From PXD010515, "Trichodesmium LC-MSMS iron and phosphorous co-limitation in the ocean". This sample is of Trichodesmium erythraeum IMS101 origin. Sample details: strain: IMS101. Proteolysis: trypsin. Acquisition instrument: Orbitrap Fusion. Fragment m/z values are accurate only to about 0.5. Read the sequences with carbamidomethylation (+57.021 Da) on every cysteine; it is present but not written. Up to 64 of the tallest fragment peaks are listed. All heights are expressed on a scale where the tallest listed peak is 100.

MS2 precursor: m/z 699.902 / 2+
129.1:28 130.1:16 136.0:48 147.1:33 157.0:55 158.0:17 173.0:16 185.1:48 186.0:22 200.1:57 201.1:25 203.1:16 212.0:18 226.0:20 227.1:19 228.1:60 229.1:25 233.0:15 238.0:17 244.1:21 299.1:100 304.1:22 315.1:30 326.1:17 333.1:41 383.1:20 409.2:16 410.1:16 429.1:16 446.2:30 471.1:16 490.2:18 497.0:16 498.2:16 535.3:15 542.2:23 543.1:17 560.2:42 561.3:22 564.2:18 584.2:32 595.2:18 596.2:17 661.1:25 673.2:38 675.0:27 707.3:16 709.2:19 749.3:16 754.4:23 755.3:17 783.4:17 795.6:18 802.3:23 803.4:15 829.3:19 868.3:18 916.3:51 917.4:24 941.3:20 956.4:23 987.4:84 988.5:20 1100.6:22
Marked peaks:
* 147.1 = y1 +K
* 333.1 = y3 +SV
* 446.2 = y4 +L
* 560.2 = y5 +N
* 673.2 = y6 +I
* 802.3 = y7 +E
* 916.3 = y8 +N
* 987.4 = y9 +A
* 1100.6 = y10 +I
* 185.1 = b2 +AL
* 299.1 = b3 +N
* 228.1 = y2-H2O
* 315.1 = y3-H2O
* 429.1 = y4-NH3
* 542.2 = y5-H2O
* 709.2 = b7-NH3
* 157.0 = a2
* 917.4 = y8 13C
* 988.5 = y9 13C
Best candidate: ALNIANEINLSVK [high, 99%]
Calculated mass: 1397.7878 Da
Matched intensity: 45%
Backbone bonds with an ion: 10 of 12
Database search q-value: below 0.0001
Order not shown by the fragments: A1-L2, S11-V12